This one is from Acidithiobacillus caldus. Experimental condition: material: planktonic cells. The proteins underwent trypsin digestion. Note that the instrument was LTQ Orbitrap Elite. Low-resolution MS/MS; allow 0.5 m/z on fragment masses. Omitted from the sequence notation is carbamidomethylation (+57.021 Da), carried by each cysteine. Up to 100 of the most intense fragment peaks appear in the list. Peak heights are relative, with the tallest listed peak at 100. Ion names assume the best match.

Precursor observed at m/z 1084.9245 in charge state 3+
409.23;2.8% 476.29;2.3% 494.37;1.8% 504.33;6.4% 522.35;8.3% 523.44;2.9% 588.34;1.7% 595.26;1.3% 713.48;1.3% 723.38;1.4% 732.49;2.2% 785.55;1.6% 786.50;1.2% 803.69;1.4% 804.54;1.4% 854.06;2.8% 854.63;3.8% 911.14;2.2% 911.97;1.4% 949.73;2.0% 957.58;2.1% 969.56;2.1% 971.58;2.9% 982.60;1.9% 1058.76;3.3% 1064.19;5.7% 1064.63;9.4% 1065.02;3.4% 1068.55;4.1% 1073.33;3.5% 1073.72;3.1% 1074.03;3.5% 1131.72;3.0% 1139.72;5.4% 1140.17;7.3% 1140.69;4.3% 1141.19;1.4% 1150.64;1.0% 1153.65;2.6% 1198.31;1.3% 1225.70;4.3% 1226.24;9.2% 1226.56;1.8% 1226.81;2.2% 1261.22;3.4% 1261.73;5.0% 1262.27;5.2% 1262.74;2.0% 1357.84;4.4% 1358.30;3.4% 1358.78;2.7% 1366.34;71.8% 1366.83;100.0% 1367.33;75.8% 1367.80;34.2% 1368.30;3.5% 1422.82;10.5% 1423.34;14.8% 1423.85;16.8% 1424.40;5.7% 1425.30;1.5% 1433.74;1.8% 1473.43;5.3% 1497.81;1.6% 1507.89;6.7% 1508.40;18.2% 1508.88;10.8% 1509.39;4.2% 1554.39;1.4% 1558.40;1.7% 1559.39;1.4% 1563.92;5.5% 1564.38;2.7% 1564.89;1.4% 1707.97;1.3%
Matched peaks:
  854.06 y16++
  1139.72 y21++
  1225.70 y23++
  1261.22 y24++
  1366.34 y26++
  1422.82 y27++
  1507.89 y29++
  409.23 b4+
  522.35 b5+
  732.49 b7+
  504.33 b5-H2O+
  957.58 b10-H2O+
  523.44 b5+ iso1
Peptide: HTAVIPIAGDQITNDIALGLRTPPAEAEQIK [highly likely]
Formula: C143H238N40O46; Calculated monoisotopic mass: 3251.7514 Da; Error: +0.1 ppm; Protein match: Cell division protein FtsA (ftsA, A0A1E7YTM9); Protein positions: 227-257; Species: Acidithiobacillus caldus; Neutral mass: 3251.752 Da